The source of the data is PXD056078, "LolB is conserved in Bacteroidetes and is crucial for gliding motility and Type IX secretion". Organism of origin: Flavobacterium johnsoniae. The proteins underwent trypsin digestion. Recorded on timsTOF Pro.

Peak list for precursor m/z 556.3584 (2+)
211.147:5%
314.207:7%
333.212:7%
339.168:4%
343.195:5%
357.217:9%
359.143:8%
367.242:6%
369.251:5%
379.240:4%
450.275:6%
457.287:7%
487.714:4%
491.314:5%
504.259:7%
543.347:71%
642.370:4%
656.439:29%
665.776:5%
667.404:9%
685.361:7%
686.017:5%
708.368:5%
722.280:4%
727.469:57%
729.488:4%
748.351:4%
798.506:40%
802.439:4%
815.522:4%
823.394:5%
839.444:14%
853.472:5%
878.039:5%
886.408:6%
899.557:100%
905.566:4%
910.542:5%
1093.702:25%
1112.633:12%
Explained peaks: 333.212 [y3], 543.347 [y5], 656.439 [y6], 727.469 [y7], 798.506 [y8], 899.557 [y9], 450.275 [y9^2], 314.207 [b3], 343.195 [int. VTAA]
Peptide: LVTAAIPIVSK
Estimated probability: 0.99
PTMs: none
Elemental formula: C52H94N12O14
Theoretical neutral mass: 1110.7012 Da
Error: +0.9 ppm
Intensity explained: 62%
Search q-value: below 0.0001
Organism: Flavobacterium johnsoniae
Order taken from the database: L1-V2, P7-I8, V9-K11